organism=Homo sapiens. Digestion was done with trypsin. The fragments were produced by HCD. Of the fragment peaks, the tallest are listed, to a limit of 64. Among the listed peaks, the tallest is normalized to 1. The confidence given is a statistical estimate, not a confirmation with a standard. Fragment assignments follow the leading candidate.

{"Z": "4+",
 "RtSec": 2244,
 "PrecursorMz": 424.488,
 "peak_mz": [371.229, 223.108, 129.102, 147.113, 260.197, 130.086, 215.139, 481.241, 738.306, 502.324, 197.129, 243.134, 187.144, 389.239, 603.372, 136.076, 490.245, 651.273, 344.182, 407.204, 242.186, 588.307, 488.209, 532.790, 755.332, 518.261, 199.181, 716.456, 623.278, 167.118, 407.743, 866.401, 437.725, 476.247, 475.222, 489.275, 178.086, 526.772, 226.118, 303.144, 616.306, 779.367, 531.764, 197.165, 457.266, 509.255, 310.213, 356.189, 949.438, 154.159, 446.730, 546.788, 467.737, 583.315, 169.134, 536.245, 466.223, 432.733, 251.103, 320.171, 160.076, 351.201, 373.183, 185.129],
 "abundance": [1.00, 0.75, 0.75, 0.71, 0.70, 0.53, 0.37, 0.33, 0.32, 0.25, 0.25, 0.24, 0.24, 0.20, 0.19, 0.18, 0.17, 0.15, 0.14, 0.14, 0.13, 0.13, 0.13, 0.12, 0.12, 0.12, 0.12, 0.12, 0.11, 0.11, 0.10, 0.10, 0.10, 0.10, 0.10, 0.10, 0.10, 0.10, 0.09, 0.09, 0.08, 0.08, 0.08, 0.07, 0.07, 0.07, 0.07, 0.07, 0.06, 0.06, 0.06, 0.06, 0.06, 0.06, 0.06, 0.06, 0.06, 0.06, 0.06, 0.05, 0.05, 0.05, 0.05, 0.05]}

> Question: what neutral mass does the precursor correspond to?
Result 1693.923 Da; calc: (m/z − 1.00728) × 4.

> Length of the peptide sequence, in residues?
Number of residues: 14.

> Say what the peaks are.
147.113 (y1), 260.197 (y2), 389.239 (y3), 502.324 (y4), 603.372 (y5), 716.456 (y6), 251.103 (b2), 407.204 (b3), 623.278 (b5), 738.306 (b6), 866.401 (b7), 490.245 (b8(2+)), 546.788 (b9(2+)), 129.102 (y1-18), 130.086 (y1-17), 242.186 (y2-18), 371.229 (y3-18), 481.241 (b8-18(2+)), 588.307 (b10-18(2+)), 223.108 (a2), 187.144 (internal LT-28), 197.129 (internal LT-18), 215.139 (internal LT), 243.134 (internal IE), 320.171 (internal YR), 344.182 (internal TIE), 373.183 (internal RSE), 457.266 (internal LTIE), 488.209 (internal RSED), 536.245 (internal YRSE), 136.076 (imm. Y)

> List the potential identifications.
SYRSEDKILTIEIK, high

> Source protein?
DnaJ homolog subfamily B member 4 (DNAJB4, Q9UDY4), residues 192 to 205.